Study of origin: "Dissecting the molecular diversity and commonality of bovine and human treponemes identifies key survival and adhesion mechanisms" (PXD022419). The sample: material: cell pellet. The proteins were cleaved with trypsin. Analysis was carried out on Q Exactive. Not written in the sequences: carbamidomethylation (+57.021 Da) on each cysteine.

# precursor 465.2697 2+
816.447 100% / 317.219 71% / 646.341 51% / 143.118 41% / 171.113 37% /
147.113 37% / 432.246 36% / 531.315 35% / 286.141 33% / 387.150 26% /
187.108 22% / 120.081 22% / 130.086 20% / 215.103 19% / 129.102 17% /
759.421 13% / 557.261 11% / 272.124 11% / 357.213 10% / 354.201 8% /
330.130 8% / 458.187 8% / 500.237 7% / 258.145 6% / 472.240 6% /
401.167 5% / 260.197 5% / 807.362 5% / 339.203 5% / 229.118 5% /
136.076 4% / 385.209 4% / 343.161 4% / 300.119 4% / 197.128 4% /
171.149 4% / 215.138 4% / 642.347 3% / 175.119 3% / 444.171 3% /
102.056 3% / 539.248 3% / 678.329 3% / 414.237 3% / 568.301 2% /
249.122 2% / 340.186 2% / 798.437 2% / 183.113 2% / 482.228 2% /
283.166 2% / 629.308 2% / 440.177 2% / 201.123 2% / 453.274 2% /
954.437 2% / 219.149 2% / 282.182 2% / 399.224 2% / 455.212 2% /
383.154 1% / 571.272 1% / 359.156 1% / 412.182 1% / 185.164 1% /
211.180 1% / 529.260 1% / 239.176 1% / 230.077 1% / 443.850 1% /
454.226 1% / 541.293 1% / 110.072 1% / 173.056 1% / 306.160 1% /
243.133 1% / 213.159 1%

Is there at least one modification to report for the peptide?
None to report.

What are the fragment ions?
- y1, 147.113
- y2, 260.197
- y3, 317.219
- y4, 432.246
- y5, 531.315
- y6, 646.341
- y7, 759.421
- y8, 816.447
- b2, 171.113
- b4, 399.224
- y1-H2O, 129.102
- y1-NH3, 130.086
- y4-H2O, 414.237
- y6-NH3, 629.308
- y8-H2O, 798.437
- a2, 143.118
- int DG, 173.056
- int DV-CO, 187.108
- int ID-CO, 201.123
- int DV, 215.103
- int ID, 229.118
- int VDG, 272.124
- int GID, 286.141
- int DVD, 330.130
- int GIDV, 385.209
- int DVDG, 387.150

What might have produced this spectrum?
1) IGIDVDGIK (confidence 99%)

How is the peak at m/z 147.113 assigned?
It is y1 at m/z 147.113: the last residue (K), charge 1+.

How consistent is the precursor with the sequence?
Theory gives m/z 465.2687; the error is then +2.0 ppm.